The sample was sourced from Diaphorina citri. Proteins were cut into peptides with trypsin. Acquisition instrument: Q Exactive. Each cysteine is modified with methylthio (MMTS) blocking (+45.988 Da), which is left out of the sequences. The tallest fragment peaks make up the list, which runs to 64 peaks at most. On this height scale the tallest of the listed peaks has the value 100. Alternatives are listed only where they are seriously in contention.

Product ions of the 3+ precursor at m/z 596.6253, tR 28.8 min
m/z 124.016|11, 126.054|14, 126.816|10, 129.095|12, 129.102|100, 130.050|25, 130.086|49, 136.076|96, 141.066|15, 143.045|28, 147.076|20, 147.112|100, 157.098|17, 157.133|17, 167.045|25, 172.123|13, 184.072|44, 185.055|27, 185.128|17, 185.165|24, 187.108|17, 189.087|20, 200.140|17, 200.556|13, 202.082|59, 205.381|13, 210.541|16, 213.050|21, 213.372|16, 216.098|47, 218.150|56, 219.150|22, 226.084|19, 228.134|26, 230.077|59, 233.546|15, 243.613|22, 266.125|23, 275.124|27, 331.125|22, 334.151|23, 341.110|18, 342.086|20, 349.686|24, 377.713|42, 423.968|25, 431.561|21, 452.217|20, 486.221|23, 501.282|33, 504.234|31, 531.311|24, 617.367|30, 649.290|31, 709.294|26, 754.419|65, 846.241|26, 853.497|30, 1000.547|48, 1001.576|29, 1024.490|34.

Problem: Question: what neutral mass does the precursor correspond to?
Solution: 1786.854 Da [(m/z − 1.00728) × 3].

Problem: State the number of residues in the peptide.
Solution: Length: 16 residues.

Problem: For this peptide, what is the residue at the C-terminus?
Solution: The residue is lysine (K).

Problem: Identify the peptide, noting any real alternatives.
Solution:
  NDTNEDVFVHQSAIAK (firm)

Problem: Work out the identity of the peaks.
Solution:
129.102,y1-H2O+
130.086,y1-NH3+
147.112,y1+
200.140,y2-H2O+
202.082,a2+
213.050,b2-NH3+
218.150,y2+
230.077,b2+
331.125,b3+
377.713,y7++
617.367,y6+
754.419,y7+
853.497,y8+
1000.547,y9+

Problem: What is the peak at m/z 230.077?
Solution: m/z: 230.077 | Ion: b2+ | Description: the first 2 residues (ND), charge 1+

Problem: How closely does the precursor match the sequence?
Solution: From the calculated m/z, 596.6235, an error of +3.1 ppm follows.

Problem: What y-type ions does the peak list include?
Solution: y1, y2, y6, y7, y8 and y9.